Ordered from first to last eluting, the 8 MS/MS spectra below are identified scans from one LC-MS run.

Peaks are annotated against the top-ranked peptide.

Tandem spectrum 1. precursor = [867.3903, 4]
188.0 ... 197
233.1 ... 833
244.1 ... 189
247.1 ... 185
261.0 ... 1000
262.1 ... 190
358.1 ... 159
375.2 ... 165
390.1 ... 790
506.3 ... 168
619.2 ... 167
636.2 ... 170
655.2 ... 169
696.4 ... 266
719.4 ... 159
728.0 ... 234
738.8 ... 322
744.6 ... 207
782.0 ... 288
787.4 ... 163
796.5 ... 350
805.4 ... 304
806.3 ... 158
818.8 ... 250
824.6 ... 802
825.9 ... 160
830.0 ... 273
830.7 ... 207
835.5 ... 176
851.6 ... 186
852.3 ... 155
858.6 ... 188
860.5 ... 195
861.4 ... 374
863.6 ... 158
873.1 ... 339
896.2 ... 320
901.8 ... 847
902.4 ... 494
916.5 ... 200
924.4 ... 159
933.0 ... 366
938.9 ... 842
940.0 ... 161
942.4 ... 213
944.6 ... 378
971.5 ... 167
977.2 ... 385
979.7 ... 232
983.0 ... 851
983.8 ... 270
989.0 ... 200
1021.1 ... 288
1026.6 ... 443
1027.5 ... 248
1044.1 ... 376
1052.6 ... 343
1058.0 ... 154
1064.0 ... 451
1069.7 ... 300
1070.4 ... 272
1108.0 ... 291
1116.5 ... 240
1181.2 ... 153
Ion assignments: 188.0 (y3++), 233.1 (a2), 261.0 (b2), 375.2 (y3), 390.1 (b3), 506.3 (y4), 619.2 (y5), 636.2 (b5), 728.0 (y12++), 796.5 (y13++), 805.4 (y7), 806.3 (y7 isotope), 860.5 (y14++), 873.1 (y21+++), 901.8 (y22+++), 924.4 (y15++ or y8-H2O), 942.4 (y8), 944.6 (y23+++), 983.0 (y24+++), 1026.6 (y25+++), 1052.6 (y17++), 1070.4 (y9), 1116.5 (y18++)
Sequences that fit:
1. MEEMDQSQQQQQQQQHQQQQHGEIMLSR | near certain, 99%
PTMs: none
Mass error: +3.2 ppm
Taxon: Drosophila melanogaster

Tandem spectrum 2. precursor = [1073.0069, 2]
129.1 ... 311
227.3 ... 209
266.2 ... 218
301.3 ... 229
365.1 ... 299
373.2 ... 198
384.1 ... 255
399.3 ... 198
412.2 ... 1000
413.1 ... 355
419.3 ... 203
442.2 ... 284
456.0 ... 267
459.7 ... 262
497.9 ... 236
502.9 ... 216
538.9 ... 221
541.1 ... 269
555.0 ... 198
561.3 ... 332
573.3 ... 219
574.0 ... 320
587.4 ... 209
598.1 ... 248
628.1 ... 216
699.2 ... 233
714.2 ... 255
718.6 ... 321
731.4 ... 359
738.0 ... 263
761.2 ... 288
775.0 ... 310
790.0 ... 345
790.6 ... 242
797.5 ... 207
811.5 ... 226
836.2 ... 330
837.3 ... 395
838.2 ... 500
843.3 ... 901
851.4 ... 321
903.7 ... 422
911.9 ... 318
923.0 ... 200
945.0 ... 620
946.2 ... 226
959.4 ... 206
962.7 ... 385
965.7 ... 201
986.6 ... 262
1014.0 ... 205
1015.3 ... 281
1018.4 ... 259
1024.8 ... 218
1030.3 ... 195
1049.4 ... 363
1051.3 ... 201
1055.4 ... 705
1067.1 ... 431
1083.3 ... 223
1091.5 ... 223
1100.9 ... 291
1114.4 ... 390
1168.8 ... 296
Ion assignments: 129.1 (y1-H2O), 399.3 (b6-H2O), 412.2 (y4), 413.1 (y4 isotope), 456.0 (b7-H2O), 541.1 (y5), 628.1 (b9-H2O), 699.2 (b10-H2O), 843.3 (y9), 965.7 (y23++), 1114.4 (y12)
Sequences that fit:
1. SGAGGSGATAGDAAGLTGGSTEPPAK | very likely, 90%
PTMs: none
Mass error: +0.5 ppm

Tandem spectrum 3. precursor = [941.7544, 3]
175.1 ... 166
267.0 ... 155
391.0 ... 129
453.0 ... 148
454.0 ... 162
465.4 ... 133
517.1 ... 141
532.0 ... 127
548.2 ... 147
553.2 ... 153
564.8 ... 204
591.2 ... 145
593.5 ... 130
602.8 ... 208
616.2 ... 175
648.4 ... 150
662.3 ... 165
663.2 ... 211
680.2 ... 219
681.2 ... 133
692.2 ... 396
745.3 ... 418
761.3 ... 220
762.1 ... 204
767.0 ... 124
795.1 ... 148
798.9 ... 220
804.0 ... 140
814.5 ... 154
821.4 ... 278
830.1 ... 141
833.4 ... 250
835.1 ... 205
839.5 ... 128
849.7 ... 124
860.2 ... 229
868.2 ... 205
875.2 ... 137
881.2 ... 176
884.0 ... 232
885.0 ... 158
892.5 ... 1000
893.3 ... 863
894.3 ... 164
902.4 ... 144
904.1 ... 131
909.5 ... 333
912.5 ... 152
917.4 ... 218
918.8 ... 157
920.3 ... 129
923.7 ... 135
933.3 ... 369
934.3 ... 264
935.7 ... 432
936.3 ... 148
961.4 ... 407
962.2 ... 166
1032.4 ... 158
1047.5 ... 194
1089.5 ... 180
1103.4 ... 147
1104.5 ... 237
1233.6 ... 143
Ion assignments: 548.2 (y5), 662.3 (y6), 761.3 (y7), 767.0 (y18++), 804.0 (b18++), 860.2 (y8), 868.2 (b20++), 935.7 (precursor-H2O+++), 961.4 (y9), 962.2 (y9 isotope), 1032.4 (y10), 1089.5 (y11)
Sequences that fit:
1. M(+15.99)PPC(+57.02)ATSADEAGSGGGSGGAGATVVNNSSLK | very likely, 90%
PTMs: oxidation on M1 and carbamidomethylation on C4
Mass error: -1.2 ppm

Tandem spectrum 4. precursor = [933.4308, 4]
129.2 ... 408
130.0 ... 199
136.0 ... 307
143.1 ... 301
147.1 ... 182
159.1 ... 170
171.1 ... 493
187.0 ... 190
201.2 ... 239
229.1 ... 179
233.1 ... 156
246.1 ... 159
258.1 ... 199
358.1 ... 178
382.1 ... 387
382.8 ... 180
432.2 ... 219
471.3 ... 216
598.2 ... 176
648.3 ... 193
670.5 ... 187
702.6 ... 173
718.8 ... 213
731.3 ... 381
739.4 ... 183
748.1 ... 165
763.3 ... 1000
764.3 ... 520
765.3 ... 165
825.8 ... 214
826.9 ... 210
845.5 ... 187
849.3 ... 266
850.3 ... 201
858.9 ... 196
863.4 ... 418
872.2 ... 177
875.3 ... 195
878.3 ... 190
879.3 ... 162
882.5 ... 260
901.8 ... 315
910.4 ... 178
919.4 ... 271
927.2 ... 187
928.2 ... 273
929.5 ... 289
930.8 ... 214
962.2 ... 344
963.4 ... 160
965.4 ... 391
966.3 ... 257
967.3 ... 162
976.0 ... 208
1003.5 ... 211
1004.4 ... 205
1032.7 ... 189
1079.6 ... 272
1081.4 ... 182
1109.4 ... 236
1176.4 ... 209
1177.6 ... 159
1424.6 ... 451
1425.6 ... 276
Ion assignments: 136.0 (imm. Y), 143.1 (a2), 147.1 (y1), 159.1 (imm. W), 171.1 (b2), 229.1 (y2-NH3), 246.1 (y2), 258.1 (b3), 382.1 (y6++), 432.2 (y3), 648.3 (y5-H2O), 763.3 (y6), 764.3 (y6 isotope), 863.4 (b15++), 875.3 (y22+++), 878.3 (y7), 882.5 (y15++), 965.4 (y8), 966.3 (y8 isotope), 1003.5 (y17++), 1079.6 (y9)
Sequences that fit:
1. VASYATKEEEEEEETEIIKQDAENSDPAYWVK | near certain, 99%
PTMs: none
Mass error: -3.1 ppm

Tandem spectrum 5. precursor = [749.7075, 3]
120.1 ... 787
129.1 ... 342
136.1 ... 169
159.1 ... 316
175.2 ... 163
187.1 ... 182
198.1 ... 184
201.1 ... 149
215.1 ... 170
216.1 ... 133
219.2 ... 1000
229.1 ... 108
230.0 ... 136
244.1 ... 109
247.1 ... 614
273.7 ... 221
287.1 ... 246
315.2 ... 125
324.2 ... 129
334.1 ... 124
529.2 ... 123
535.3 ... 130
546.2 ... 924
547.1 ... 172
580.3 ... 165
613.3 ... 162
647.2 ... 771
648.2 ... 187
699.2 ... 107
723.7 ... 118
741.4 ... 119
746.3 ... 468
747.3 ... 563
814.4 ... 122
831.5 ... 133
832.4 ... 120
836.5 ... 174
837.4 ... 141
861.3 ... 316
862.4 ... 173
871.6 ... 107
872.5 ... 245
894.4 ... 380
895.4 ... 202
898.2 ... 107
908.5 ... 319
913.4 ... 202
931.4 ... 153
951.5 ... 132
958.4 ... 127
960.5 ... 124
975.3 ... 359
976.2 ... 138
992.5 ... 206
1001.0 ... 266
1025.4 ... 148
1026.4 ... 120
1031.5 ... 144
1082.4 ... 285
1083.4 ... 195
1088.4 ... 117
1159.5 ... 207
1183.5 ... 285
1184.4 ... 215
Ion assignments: 120.1 (imm. F), 175.2 (y1), 219.2 (a2), 229.1 (b2-H2O), 247.1 (b2), 273.7 (y4++), 324.2 (y5++), 529.2 (y4-NH3), 546.2 (y4), 547.1 (y4 isotope), 580.3 (b10++), 647.2 (y5), 648.2 (y5 isotope), 746.3 (y6), 861.3 (y7), 862.4 (y7 isotope), 894.4 (y15++), 913.4 (b8-H2O), 931.4 (b8), 951.5 (y16++), 975.3 (y8), 976.2 (y8 isotope), 1001.0 (y17++), 1088.4 (y9), 1159.5 (b10)
Sequences that fit:
1. FVVDLDKNIDINDVTPNC(+57.02)R | near certain, 99%
PTMs: carbamidomethylation on C18
Mass error: +0.2 ppm
Taxon: Drosophila melanogaster

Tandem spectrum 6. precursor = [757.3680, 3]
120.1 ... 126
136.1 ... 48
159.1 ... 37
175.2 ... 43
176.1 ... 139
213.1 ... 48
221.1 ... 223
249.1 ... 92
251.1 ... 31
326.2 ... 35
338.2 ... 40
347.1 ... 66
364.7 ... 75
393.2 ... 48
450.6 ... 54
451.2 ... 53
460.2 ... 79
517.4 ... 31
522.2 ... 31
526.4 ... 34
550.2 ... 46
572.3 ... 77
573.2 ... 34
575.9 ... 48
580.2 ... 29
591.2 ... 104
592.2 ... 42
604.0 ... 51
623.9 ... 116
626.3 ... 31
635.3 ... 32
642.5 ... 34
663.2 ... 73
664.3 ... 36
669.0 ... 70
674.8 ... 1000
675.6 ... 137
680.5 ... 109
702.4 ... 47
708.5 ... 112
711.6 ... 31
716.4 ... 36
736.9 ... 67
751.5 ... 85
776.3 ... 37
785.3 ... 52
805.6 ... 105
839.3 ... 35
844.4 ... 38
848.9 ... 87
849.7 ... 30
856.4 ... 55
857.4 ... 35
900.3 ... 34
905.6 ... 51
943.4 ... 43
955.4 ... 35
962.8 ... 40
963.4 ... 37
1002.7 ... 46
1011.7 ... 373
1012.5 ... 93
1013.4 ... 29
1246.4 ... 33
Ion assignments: 120.1 (imm. F), 175.2 (y1), 221.1 (a2), 249.1 (b2), 347.1 (y3), 460.2 (y4), 580.2 (y11++), 591.2 (y5), 592.2 (y5 isotope), 623.9 (y12++), 674.8 (y19+++), 680.5 (y13++), 708.5 (y20+++), 736.9 (y14++), 751.5 (precursor-H2O+++), 785.3 (y7), 805.6 (y15++), 848.9 (y16++), 900.3 (y8), 905.6 (y17++), 1011.7 (y19++), 1246.4 (y12)
Sequences that fit:
1. FTPDLSHLLSGSDDGHMIATR | near certain, 99%
PTMs: none
Mass error: +1.1 ppm

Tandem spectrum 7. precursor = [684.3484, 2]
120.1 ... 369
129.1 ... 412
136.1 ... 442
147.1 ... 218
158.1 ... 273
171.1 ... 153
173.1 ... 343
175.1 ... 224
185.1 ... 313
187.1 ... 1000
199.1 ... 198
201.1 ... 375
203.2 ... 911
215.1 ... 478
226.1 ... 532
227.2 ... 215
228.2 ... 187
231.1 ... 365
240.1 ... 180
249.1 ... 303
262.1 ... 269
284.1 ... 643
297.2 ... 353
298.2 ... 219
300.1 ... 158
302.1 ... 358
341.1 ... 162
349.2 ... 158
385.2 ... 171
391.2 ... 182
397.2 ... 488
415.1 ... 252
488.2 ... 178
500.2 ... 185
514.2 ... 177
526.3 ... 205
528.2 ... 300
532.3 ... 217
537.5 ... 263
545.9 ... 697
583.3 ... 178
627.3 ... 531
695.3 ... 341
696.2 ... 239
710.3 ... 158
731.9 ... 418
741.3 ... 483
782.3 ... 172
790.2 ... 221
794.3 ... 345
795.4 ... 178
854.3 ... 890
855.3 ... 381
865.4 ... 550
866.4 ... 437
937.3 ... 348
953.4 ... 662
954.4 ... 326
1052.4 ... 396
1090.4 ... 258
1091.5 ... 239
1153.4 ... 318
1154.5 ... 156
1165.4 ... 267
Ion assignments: 129.1 (y1-H2O), 136.1 (imm. Y), 147.1 (y1), 187.1 (a2), 215.1 (b2), 284.1 (b3-H2O), 302.1 (b3), 349.2 (y3), 397.2 (b4-H2O), 415.1 (b4), 514.2 (b5), 627.3 (b6 or y5), 741.3 (y6), 854.3 (y7), 855.3 (y7 isotope), 953.4 (y8), 954.4 (y8 isotope), 1153.4 (y10), 1154.5 (y10 isotope)
Sequences that fit:
1. DVSLVINYDMAK | near certain, 99%
PTMs: none
Mass error: +1.5 ppm

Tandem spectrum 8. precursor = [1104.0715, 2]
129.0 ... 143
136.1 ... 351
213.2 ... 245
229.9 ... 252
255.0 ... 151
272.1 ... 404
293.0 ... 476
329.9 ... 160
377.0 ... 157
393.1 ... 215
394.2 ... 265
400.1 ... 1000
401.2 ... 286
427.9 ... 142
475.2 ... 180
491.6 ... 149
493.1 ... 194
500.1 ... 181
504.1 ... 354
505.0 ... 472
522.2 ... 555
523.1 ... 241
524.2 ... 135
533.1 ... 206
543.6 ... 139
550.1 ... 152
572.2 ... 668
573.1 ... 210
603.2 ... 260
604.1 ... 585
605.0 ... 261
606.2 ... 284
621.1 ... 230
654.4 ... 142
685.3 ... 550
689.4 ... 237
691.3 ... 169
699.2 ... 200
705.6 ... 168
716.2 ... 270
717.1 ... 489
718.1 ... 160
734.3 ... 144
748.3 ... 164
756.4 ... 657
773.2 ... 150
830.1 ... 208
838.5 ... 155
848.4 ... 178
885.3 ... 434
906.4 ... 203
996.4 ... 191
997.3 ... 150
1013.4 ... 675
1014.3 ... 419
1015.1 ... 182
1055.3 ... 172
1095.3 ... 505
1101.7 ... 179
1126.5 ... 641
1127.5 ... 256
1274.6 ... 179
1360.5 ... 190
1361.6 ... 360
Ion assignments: 136.1 (imm. Y), 229.9 (b2), 255.0 (y2-NH3), 272.1 (y2), 393.1 (b3), 400.1 (y3), 401.2 (y3 isotope), 504.1 (b4-H2O), 505.0 (b4-NH3), 522.2 (b4), 523.1 (b4 isotope), 572.2 (y5), 573.1 (y5 isotope), 603.2 (b5-H2O), 621.1 (b5), 685.3 (y6), 716.2 (b6-H2O), 734.3 (b6), 756.4 (y7), 885.3 (y8), 906.4 (a8), 996.4 (y9-NH3), 997.3 (y9-NH3 isotope), 1013.4 (y9), 1014.3 (y9 isotope), 1095.3 (precursor-H2O++), 1126.5 (y10), 1127.5 (y10 isotope), 1360.5 (y12)
Sequences that fit:
1. QTYEVLLSFIQEALGDQPR | near certain, 99%
PTMs: none
Mass error: +0.7 ppm
Taxon: Drosophila melanogaster

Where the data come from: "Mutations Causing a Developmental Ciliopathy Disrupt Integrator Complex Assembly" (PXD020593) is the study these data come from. The study covers Drosophila melanogaster and Homo sapiens. The sample: strain: S2. Proteolysis was carried out with trypsin. Source instrument: Orbitrap Fusion. Fragment m/z values are accurate only to about 0.5.